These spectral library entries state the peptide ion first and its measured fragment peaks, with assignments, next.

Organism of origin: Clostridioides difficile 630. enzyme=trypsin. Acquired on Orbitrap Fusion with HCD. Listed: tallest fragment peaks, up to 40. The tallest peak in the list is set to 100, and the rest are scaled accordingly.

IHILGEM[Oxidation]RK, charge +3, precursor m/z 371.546
[147.065 23]
[147.113 12] <y(1)>
[162.091 10]
[166.061 41]
[173.438 33]
[175.119 13]
[178.134 27]
[199.180 29]
[223.155 100] <a(2)>
[234.123 23]
[249.145 10]
[251.150 79] <b(2)>
[258.156 21]
[285.010 67]
[296.171 10]
[312.520 14]
[318.660 14] <y(5)++>
[333.853 11] <y(8)+++>
[343.203 12]
[346.226 13] <b(3)-H2O>
[355.070 15]
[364.235 21] <b(3)>
[369.187 10]
[386.251 42] <y(3)-CH4SO>
[421.256 10] <int. HILG>
[444.220 26]
[450.252 12] <y(3)>
[515.297 10] <y(4)-CH4SO>
[554.310 10]
[557.303 27]
[558.314 10]
[572.315 77] <y(5)-CH4SO>
[619.329 10]
[621.303 10]
[636.311 27] <y(5)>
[670.388 14]
[685.400 62] <y(6)-CH4SO>
[686.395 16]
[749.400 18] <y(6)>
[798.490 13]
Probability: 0.98